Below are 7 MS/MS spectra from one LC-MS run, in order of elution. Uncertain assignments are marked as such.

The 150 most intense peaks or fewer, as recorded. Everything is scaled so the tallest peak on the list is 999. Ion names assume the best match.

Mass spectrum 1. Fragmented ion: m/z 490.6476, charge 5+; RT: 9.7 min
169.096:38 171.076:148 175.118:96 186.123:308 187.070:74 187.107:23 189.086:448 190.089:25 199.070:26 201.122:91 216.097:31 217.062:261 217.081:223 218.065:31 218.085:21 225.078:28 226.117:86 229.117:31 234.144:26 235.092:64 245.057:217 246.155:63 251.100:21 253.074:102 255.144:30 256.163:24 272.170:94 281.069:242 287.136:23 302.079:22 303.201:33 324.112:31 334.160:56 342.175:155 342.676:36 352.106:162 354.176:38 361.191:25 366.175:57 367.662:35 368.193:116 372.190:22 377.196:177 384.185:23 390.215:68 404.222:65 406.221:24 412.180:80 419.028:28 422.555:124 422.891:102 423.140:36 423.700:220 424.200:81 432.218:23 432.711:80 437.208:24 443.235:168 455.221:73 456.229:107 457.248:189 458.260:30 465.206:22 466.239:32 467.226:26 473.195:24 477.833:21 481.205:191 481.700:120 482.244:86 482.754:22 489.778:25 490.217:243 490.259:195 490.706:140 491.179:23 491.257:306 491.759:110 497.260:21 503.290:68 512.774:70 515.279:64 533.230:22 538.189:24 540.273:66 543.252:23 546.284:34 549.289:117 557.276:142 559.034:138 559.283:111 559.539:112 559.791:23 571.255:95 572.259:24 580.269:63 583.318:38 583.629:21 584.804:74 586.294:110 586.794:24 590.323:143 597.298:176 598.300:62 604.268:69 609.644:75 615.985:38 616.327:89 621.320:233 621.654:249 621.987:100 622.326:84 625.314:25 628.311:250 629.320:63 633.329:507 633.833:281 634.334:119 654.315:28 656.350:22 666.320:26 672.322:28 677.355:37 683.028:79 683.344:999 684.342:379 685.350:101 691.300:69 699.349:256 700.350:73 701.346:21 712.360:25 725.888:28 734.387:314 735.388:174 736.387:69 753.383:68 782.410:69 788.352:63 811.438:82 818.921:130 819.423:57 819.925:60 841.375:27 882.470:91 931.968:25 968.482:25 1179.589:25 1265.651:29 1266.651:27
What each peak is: 175.118 [y1 +R], 272.170 [y2 +P], 457.248 [y4 +GQ], 586.294 [y5 +E], 683.344 [y6 +P], 342.175 [y6++], 811.438 [y7 +K], 406.221 [y7++], 882.470 [y8 +A], 549.289 [y10++ +SQ], 584.804 [y11++ +A], 1265.651 [y12 +P], 633.329 [y12++], 422.555 [y12+++], 725.888 [y14++ +GK], 818.921 [y16++ +GE], 546.284 [y16+++], 621.320 [y18+++ +PQ], 683.028 [y20+++ +GK], 217.081 [b2 +SE], 255.144 [y2-NH3], 666.320 [y6-NH3], 497.260 [y9-NH3++], 199.070 [b2-H2O], 189.086 [a2], 384.185 [internal PASQ], 412.180 [internal PQGE], 455.221 [internal PASQA], 583.318 [internal PASQAK], 597.298 [internal PQGEGK], 190.089 [a2 13C], 218.085 [b2 13C], 342.676 [y6++ 13C], 422.891 [y12+++ 13C], 598.300 [internal PQGEGK 13C], 621.654 [y18+++ 13C], 621.987 [y18+++ 13C2], 622.326 [y18+++ 13C3], 633.833 [y12++ 13C], 634.334 [y12++ 13C2], 819.423 [y16++ 13C], 819.925 [y16++ 13C2], 1266.651 [y12 13C]
Likeliest peptide: SEGEGKPQGEGKPASQAKPEGQPR [firm, 99%]
Explained intensity: 38%; Cleavages seen: 15 of 23; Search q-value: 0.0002; Neutral mass: 2448.202 Da
Probable second peptide in the scan: AGSRPQSPSGDADAR, charge 3, m/z 491.24; its peaks: 216.097 [b3], 246.155 [y2], 432.218 [y4], 604.268 [y6], 684.342 [b7], 691.300 [y7], 788.352 [y8]

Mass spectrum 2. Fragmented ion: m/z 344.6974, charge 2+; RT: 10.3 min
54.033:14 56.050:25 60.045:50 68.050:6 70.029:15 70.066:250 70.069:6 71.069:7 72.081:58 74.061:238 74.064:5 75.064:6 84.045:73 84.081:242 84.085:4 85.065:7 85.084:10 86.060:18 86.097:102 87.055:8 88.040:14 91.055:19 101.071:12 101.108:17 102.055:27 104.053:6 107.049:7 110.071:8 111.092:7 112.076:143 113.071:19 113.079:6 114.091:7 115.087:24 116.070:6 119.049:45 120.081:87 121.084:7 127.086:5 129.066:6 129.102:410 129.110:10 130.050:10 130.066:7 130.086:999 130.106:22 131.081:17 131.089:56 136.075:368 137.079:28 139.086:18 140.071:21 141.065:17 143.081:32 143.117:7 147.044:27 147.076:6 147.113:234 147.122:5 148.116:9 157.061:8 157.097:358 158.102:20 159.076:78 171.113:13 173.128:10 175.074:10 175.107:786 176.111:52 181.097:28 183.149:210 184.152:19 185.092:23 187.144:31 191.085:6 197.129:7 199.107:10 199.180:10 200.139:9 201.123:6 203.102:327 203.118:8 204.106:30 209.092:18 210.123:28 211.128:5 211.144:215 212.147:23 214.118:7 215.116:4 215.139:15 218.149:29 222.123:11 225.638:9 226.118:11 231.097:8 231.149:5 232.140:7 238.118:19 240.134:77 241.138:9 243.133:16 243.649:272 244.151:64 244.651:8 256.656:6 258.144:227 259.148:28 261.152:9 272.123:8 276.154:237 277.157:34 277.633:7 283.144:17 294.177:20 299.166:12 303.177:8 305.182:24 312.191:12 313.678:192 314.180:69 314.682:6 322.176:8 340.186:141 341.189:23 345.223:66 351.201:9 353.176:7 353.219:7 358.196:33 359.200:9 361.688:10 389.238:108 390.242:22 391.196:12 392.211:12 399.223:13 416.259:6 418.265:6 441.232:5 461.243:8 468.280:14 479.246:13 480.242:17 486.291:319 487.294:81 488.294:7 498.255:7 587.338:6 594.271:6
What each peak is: 116.070 [y1 +P], 203.102 [y2 +S], 486.291 [b5], 185.092 [y2-H2O], 272.123 [y3-H2O], 468.280 [b5-H2O], 60.045 [Imm-S], 70.066 [Imm-P], 74.061 [Imm-T], 86.097 [Imm-L/I], 71.069 [Imm-P 13C], 75.064 [Imm-T 13C], 204.106 [y2 13C], 487.294 [b5 13C], 488.294 [b5 13C2]
Likeliest peptide: AITLSSP [speculative, 10%]; AITISSP [speculative, 10%]; ALTLSSP [speculative, 10%]
These differ only by I and L, which have the same mass.
Neutral mass: 687.380 Da

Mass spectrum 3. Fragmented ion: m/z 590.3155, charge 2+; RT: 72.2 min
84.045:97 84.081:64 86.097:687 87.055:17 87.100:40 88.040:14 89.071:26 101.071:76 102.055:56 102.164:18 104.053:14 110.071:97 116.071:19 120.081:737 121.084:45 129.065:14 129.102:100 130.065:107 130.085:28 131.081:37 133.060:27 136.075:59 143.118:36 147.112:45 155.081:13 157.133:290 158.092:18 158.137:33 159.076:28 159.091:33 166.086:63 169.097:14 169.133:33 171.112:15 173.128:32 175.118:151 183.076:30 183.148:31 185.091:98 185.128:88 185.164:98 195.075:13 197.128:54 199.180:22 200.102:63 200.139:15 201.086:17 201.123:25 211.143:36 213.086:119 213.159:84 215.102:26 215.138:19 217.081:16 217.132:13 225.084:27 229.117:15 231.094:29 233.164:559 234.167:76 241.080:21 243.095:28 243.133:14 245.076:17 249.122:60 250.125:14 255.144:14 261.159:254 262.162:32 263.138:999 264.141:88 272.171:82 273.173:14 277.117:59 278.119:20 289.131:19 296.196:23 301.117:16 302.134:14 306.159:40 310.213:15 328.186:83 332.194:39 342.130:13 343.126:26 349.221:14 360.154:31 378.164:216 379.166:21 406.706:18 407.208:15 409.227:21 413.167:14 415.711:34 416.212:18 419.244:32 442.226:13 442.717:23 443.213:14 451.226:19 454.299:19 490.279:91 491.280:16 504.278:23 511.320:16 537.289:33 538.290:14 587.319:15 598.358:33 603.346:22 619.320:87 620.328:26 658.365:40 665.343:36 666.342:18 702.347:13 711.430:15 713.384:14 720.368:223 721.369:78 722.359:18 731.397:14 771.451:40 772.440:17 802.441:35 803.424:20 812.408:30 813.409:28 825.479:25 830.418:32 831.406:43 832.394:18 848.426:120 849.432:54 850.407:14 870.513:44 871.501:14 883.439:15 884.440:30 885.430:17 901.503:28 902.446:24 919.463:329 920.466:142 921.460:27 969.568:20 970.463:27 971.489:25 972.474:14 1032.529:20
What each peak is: 175.118 [y1 +R], 720.368 [y5], 848.426 [y7 +GA], 919.463 [y8 +A], 1032.529 [y9 +L], 261.159 [b2 +FL], 332.194 [b3 +A], 158.092 [y1-NH3], 702.347 [y5-H2O], 830.418 [y7-H2O], 831.406 [y7-NH3], 415.711 [y7-H2O++], 902.446 [y8-NH3], 451.226 [y8-H2O++], 598.358 [b6-H2O], 713.384 [b7-H2O], 233.164 [a2], 101.071 [internal AG-CO], 129.065 [internal AG], 157.133 [internal LA-CO], 185.128 [internal LA], 200.102 [internal AGA], 86.097 [Imm-L/I], 88.040 [Imm-D], 110.071 [Imm-H], 120.081 [Imm-F], 87.100 [Imm-L/I 13C], 121.084 [Imm-F 13C], 158.137 [internal LA-CO 13C], 234.167 [a2 13C], 262.162 [b2 13C], 416.212 [y7-H2O++ 13C], 721.369 [y5 13C], 849.432 [y7 13C], 920.466 [y8 13C]
Likeliest peptide: FLAGARDHHR [fair, 80%]
Neutral mass: 1178.616 Da

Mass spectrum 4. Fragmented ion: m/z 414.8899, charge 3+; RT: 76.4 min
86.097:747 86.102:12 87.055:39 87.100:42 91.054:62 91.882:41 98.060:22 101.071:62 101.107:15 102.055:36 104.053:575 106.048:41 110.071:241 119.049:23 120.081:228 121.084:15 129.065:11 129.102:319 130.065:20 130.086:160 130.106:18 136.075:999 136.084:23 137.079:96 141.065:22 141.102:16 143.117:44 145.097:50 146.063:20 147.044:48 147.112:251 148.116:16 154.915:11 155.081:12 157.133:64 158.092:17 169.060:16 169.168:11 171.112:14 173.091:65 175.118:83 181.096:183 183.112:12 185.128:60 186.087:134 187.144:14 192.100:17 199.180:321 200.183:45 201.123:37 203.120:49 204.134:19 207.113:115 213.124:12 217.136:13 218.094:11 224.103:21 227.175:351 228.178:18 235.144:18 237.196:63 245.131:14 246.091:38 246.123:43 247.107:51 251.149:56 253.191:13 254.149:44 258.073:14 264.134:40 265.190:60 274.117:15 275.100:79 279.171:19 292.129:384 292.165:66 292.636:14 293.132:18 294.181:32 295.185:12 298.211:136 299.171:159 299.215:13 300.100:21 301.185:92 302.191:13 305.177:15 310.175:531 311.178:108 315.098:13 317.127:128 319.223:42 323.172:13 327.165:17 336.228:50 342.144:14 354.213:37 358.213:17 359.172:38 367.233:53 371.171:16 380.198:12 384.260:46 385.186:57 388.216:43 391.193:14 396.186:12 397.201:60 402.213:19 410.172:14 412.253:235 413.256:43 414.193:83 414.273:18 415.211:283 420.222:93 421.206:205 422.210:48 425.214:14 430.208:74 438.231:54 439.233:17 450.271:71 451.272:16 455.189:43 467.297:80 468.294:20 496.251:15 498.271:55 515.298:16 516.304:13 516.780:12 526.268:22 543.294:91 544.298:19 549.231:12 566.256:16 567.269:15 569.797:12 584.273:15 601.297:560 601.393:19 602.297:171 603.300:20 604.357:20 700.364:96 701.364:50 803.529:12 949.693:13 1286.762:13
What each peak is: 147.112 [y1 +K], 310.175 [y2 +Y], 438.231 [y3 +Q], 601.297 [y4 +Y], 700.364 [y5 +V], 227.175 [b2 +LL], 298.211 [b3 +A], 412.253 [b4 +N], 543.294 [b5 +M], 129.102 [y1-H2O], 130.086 [y1-NH3], 292.165 [y2-H2O], 420.222 [y3-H2O], 421.206 [y3-NH3], 584.273 [y4-NH3], 292.636 [y4-NH3++], 526.268 [b5-NH3], 199.180 [a2], 384.260 [a4], 515.298 [a5], 157.133 [internal LA-CO], 158.092 [internal AN-CO], 185.128 [internal LA], 186.087 [internal AN], 218.094 [internal NM-CO], 246.091 [internal NM], 264.134 [internal YQ-CO], 292.129 [internal YQ], 299.171 [internal LAN], 317.127 [internal ANM], 391.193 [internal VYQ], 430.208 [internal LANM], 455.189 [internal YQY], 86.097 [Imm-L/I], 87.055 [Imm-N], 101.071 [Imm-Q], 101.107 [Imm-K], 104.053 [Imm-M], 136.075 [Imm-Y], 87.100 [Imm-L/I 13C], 130.106 [y1-H2O 13C], 137.079 [Imm-Y 13C], 148.116 [y1 13C], 200.183 [a2 13C], 228.178 [b2 13C], 293.132 [internal YQ 13C], 299.215 [b3 13C], 311.178 [y2 13C], 413.256 [b4 13C], 422.210 [y3-NH3 13C], 439.233 [y3 13C], 544.298 [b5 13C], 602.297 [y4 13C], 603.300 [y4 13C2], 701.364 [y5 13C]
Likeliest peptide: LLANMVYQYK [firm, 99%]
Explained intensity: 68%; Cleavages seen: 8 of 9; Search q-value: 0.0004; Neutral mass: 1241.648 Da

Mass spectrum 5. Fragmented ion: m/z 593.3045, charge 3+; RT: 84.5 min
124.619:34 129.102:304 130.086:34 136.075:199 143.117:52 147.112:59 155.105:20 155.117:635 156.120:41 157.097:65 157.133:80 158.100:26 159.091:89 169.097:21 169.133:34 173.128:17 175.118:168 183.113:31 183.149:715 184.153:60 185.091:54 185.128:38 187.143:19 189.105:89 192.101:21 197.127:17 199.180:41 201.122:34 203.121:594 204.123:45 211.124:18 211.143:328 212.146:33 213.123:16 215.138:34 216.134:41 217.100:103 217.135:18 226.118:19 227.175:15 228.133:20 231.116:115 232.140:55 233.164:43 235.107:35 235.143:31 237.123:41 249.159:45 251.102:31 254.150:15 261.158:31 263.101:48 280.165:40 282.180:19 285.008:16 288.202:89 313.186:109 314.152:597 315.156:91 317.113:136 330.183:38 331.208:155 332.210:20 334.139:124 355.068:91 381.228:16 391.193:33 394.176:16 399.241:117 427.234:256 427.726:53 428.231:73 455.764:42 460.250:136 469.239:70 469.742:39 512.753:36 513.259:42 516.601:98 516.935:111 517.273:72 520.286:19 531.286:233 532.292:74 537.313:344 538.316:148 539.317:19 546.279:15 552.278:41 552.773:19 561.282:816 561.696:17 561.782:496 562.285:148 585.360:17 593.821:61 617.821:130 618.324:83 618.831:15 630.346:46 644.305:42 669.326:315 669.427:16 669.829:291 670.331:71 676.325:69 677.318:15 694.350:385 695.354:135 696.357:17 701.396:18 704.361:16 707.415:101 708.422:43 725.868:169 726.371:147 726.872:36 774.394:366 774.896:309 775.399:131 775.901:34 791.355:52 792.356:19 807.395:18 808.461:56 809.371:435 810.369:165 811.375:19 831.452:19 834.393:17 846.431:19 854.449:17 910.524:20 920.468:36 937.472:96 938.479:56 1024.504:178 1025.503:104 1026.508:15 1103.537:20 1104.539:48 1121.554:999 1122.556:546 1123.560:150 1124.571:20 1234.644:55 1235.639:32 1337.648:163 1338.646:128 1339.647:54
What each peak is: 175.118 [y1 +R], 232.140 [y2 +G], 331.208 [y3 +V], 460.250 [y4 +E], 531.286 [y5 +A], 694.350 [y6 +Y], 809.371 [y7 +D], 937.472 [y8 +K], 469.239 [y8++], 1024.504 [y9 +S], 512.753 [y9++], 1121.554 [y10 +P], 561.282 [y10++], 1234.644 [y11 +L], 617.821 [y11++], 1337.648 [y12 +C], 669.326 [y12++], 725.868 [y13++ +I], 774.394 [y14++ +P], 516.601 [y14+++], 231.116 [b2 +VM], 677.318 [y6-NH3], 1103.537 [y10-H2O], 552.278 [y10-H2O++], 203.121 [a2], 129.102 [internal VG-CO], 157.097 [internal VG], 183.149 [internal PI-CO], 185.091 [internal PS], 189.105 [internal IC-CO], 211.143 [internal PI], 216.134 [internal SK], 217.100 [internal IC], 235.107 [internal YA], 313.186 [internal PSK], 314.152 [internal PIC], 330.183 [internal ICL], 427.234 [internal PICL], 136.075 [Imm-Y], 184.153 [internal PI-CO 13C], 204.123 [a2 13C], 212.146 [internal PI 13C], 315.156 [internal PIC 13C], 332.210 [y3 13C], 469.742 [y8++ 13C], 513.259 [y9++ 13C], 516.935 [y14+++ 13C], 517.273 [y14+++ 13C2], 532.292 [y5 13C], 561.782 [y10++ 13C], 562.285 [y10++ 13C2], 618.324 [y11++ 13C], 618.831 [y11++ 13C2], 669.829 [y12++ 13C], 670.331 [y12++ 13C2], 695.354 [y6 13C], 696.357 [y6 13C2], 726.371 [y13++ 13C], 726.872 [y13++ 13C2], 774.896 [y14++ 13C], 775.399 [y14++ 13C2], 775.901 [y14++ 13C3], 810.369 [y7 13C], 811.375 [y7 13C2], 938.479 [y8 13C], 1025.503 [y9 13C], 1026.508 [y9 13C2], 1122.556 [y10 13C], 1123.560 [y10 13C2], 1124.571 [y10 13C3], 1235.639 [y11 13C], 1338.646 [y12 13C], 1339.647 [y12 13C2]
Likeliest peptide: VMPICLPSKDYAEVGR [firm, 99%]
Explained intensity: 76%; Cleavages seen: 14 of 15; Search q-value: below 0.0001; Neutral mass: 1776.892 Da

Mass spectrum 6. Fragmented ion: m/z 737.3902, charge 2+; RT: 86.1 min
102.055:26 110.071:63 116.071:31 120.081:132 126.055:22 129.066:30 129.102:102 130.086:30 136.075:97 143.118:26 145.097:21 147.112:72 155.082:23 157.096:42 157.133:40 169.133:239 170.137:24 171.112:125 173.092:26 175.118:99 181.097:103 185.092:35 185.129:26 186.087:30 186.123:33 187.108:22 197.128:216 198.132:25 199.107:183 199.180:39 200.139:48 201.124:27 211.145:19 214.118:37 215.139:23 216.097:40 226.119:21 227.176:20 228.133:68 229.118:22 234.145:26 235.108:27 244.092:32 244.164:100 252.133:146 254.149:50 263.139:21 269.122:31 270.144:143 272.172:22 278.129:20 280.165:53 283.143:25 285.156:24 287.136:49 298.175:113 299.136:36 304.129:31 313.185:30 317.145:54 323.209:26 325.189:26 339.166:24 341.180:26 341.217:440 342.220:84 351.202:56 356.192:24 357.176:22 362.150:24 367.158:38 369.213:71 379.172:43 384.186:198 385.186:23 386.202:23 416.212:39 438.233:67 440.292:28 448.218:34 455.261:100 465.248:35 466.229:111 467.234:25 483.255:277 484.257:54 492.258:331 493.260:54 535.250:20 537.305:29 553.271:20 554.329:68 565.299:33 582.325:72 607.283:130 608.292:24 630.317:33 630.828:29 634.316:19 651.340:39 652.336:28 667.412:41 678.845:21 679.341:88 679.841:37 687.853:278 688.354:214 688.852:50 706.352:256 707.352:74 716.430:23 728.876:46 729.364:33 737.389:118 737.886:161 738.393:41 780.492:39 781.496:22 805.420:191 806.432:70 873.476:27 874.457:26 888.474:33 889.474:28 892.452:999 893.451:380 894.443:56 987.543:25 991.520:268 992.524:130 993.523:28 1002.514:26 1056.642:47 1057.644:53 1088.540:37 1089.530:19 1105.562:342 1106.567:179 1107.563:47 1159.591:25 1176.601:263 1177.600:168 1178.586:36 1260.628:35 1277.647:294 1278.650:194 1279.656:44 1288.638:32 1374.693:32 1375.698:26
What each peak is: 175.118 [y1 +R], 278.129 [y2 +C], 379.172 [y3 +T], 492.258 [y4 +L], 607.283 [y5 +D], 706.352 [y6 +V], 805.420 [y7 +V], 892.452 [y8 +S], 991.520 [y9 +V], 1105.562 [y10 +N], 1176.601 [y11 +A], 1277.647 [y12 +T], 1374.693 [y13 +P], 687.853 [y13++], 197.128 [b2 +VP], 298.175 [b3 +T], 369.213 [b4 +A], 483.255 [b5 +N], 582.325 [b6 +V], 362.150 [y3-NH3], 1088.540 [y10-NH3], 1260.628 [y12-NH3], 630.317 [y12-H2O++], 678.845 [y13-H2O++], 679.341 [y13-NH3++], 280.165 [b3-H2O], 351.202 [b4-H2O], 465.248 [b5-H2O], 466.229 [b5-NH3], 565.299 [b6-NH3], 651.340 [b7-H2O], 169.133 [a2], 341.217 [a4], 455.261 [a5], 554.329 [a6], 728.876 [precursor-NH3++], 737.389 [precursor++], 145.097 [internal TA-CO], 155.082 [internal TA-H2O], 171.112 [internal PT-CO], 173.092 [internal TA], 181.097 [internal PT-H2O], 186.087 [internal AN], 186.123 [internal NV-CO], 187.108 [internal VS], 199.107 [internal PT], 201.124 [internal DL-CO], 214.118 [internal NV], 215.139 [internal LT], 229.118 [internal DL], 252.133 [internal PTA-H2O], 269.122 [internal TAN-H2O], 270.144 [internal PTA], 285.156 [internal ANV], 287.136 [internal TAN], 384.186 [internal PTAN], 386.202 [internal TANV], 170.137 [a2 13C], 198.132 [b2 13C], 342.220 [a4 13C], 385.186 [internal PTAN 13C], 467.234 [b5-NH3 13C], 484.257 [b5 13C], 493.260 [y4 13C], 608.292 [y5 13C], 679.841 [y13-NH3++ 13C], 688.354 [y13++ 13C], 688.852 [y13++ 13C2], 707.352 [y6 13C], 737.886 [precursor++ 13C], 738.393 [precursor++ 13C2], 893.451 [y8 13C], 992.524 [y9 13C], 993.523 [y9 13C2], 1106.567 [y10 13C], 1107.563 [y10 13C2], 1177.600 [y11 13C], 1278.650 [y12 13C], 1279.656 [y12 13C2], 1375.698 [y13 13C]
Likeliest peptide: VPTANVSVVDLTCR [firm, 99%]
Explained intensity: 78%; Cleavages seen: 13 of 13; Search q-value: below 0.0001; Neutral mass: 1472.766 Da

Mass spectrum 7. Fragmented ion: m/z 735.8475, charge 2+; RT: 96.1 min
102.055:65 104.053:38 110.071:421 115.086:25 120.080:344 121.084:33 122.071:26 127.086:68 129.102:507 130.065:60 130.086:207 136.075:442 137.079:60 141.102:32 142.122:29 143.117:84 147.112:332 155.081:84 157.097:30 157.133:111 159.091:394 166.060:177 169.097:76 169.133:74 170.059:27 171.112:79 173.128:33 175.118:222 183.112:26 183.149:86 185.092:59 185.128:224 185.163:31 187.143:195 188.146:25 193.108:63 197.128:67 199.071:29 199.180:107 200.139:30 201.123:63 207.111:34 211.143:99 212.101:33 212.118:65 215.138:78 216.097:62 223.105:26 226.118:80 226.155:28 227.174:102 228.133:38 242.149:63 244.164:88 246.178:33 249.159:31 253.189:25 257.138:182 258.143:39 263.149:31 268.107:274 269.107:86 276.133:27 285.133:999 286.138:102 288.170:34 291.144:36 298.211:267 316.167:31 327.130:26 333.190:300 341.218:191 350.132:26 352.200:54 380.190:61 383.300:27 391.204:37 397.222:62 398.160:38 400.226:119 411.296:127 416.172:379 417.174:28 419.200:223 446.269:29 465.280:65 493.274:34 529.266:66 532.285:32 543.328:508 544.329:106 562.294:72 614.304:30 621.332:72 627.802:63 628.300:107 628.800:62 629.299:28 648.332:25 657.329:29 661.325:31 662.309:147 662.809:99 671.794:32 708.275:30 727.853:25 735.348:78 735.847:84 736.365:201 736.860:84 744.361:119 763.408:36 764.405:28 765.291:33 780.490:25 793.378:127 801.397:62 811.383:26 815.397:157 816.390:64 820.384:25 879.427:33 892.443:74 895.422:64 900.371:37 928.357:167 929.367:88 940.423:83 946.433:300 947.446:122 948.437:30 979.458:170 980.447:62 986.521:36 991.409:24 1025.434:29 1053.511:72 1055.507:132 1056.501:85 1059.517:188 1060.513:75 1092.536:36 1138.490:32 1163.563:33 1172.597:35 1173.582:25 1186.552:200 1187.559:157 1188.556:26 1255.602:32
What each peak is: 147.112 [y1 +K], 333.190 [y2 +W], 446.269 [y3 +L], 543.328 [y4 +P], 763.408 [y6 +GY], 892.443 [y7 +E], 1055.507 [y8 +Y], 1186.552 [y9 +M], 662.309 [y10++ +H], 285.133 [b2 +FH], 416.172 [b3 +M], 708.275 [b5 +YE], 765.291 [b6 +G], 928.357 [b7 +Y], 1138.490 [b9 +PL], 129.102 [y1-H2O], 130.086 [y1-NH3], 316.167 [y2-NH3], 398.160 [b3-H2O], 257.138 [a2], 735.847 [precursor++], 183.149 [internal PL-CO], 211.143 [internal PL], 269.107 [internal HM], 350.132 [internal YEG], 397.222 [internal PLW], 102.055 [Imm-E], 104.053 [Imm-M], 110.071 [Imm-H], 120.080 [Imm-F], 136.075 [Imm-Y], 159.091 [Imm-W], 121.084 [Imm-F 13C], 137.079 [Imm-Y 13C], 258.143 [a2 13C], 286.138 [b2 13C], 417.174 [b3 13C], 544.329 [y4 13C], 662.809 [y10++ 13C], 764.405 [y6 13C], 929.367 [b7 13C], 1056.501 [y8 13C], 1187.559 [y9 13C], 1188.556 [y9 13C2]
Likeliest peptide: FHMYEGYPLWK [firm, 99%]
Explained intensity: 49%; Cleavages seen: 10 of 10; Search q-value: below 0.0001; Neutral mass: 1469.680 Da

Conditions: The analysed material came from Homo sapiens. Experimental condition: material: brain tissue, Brodmann area 39; extract: sarkosyl-insoluble fraction; clinical group: progressive supranuclear palsy. The protein sample was treated with trypsin for digestion. Acquisition: HCD on Q Exactive HF.